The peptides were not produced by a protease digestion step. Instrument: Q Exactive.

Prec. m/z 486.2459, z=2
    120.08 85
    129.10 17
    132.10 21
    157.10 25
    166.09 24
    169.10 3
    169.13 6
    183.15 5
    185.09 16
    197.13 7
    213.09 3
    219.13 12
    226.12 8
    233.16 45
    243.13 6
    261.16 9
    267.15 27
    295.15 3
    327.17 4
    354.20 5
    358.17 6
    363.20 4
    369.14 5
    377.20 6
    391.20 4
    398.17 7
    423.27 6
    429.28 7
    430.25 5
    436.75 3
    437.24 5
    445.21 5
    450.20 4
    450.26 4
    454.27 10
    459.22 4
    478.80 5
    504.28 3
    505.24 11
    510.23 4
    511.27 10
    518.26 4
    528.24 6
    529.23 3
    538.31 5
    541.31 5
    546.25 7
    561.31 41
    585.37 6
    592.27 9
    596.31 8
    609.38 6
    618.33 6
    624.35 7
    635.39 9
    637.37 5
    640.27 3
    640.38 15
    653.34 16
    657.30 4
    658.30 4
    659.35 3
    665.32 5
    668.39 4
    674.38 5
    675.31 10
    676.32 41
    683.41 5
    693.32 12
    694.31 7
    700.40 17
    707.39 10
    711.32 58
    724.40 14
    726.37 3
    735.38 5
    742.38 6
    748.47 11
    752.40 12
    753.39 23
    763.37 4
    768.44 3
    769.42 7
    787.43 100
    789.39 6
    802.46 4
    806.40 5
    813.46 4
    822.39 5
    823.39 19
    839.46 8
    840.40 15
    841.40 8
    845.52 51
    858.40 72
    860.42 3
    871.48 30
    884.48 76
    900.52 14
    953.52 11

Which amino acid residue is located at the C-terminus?
F (phenylalanine).

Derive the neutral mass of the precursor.
It is 970.477 Da, since (m/z − 1.00728) × 2 gives that value.

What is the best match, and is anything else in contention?
IFDKNSTF (99%)

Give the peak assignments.
y1 +F (166.09); y7 (858.40); b2 +IF (261.16); b4 +DK (504.28); b5 +N (618.33); b7 +ST (806.40); y4-H2O (450.20); y6-H2O (693.32); y6-NH3 (694.31); b3-H2O (358.17); a2 (233.16); int. FDK (391.20); int. DKNS (445.21); int. FDKN (505.24)

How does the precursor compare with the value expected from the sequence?
The calculated value is m/z 486.2453, and the resulting error is +1.3 ppm.